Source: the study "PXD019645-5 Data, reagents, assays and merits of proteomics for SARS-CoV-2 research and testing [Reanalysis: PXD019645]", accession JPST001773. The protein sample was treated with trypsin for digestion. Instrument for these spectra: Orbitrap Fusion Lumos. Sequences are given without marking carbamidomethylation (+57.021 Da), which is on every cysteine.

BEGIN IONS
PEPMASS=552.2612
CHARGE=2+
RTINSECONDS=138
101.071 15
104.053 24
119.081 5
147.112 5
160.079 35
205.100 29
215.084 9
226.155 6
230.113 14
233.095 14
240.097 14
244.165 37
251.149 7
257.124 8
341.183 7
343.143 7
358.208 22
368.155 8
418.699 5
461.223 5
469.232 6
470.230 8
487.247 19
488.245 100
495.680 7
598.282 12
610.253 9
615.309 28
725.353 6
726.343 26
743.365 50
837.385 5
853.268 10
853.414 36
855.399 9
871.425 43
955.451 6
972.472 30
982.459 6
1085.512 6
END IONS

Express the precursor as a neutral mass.
Result 1102.508 Da; calc: (m/z − 1.00728) × 2.

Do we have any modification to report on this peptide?
Nope.

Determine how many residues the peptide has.
Peptide length = 9 residues.

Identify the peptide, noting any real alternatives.
MTQQQENPK [firm]

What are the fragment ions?
147.11 [y1] | 244.17 [y2] | 358.21 [y3] | 487.25 [y4] | 615.31 [y5] | 743.37 [y6] | 871.43 [y7] | 972.47 [y8] | 233.10 [b2] | 226.16 [y2-H2O] | 341.18 [y3-NH3] | 598.28 [y5-NH3] | 725.35 [y6-H2O] | 726.34 [y6-NH3] | 853.41 [y7-H2O] | 955.45 [y8-NH3] | 215.08 [b2-H2O] | 343.14 [b3-H2O] | 205.10 [a2] | 230.11 [TQ internal] | 257.12 [QQ internal] | 101.07 [imm Q] | 104.05 [imm M]